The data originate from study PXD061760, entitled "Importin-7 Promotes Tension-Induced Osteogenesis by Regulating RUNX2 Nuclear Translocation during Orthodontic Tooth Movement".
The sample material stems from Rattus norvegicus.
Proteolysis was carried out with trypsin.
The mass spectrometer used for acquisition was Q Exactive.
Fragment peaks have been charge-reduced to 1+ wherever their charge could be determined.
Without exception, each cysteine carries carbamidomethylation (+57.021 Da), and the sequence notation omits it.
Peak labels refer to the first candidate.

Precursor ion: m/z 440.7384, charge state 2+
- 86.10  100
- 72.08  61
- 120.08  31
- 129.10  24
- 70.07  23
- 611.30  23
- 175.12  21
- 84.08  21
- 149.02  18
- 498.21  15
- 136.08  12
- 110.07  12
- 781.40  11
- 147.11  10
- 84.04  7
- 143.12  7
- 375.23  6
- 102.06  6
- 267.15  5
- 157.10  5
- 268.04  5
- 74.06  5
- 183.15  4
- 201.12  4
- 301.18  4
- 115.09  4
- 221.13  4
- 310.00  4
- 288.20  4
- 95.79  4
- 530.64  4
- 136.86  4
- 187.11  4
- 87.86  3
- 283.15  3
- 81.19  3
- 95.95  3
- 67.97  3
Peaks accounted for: y1 at 175.12, y3 at 498.21, y4 at 611.30, y6 at 781.40, b2 at 157.10, a2 at 129.10, immonium V at 72.08, immonium L/I at 86.10, immonium Y at 136.08
Best match: VGILYCR 95%
Chemical formula: C39H65N11O10S | Theoretical neutral mass: 879.4637 Da | Matched intensity: 56% | Cleavages seen: 5 of 6 | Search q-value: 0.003 | Protein match: Signal-induced proliferation-associated protein 1 (Sipa1, Q6I7S1) | Position in protein: 333-339 | Measured neutral mass: 879.462 Da | Order not shown by the fragments: Y5-C6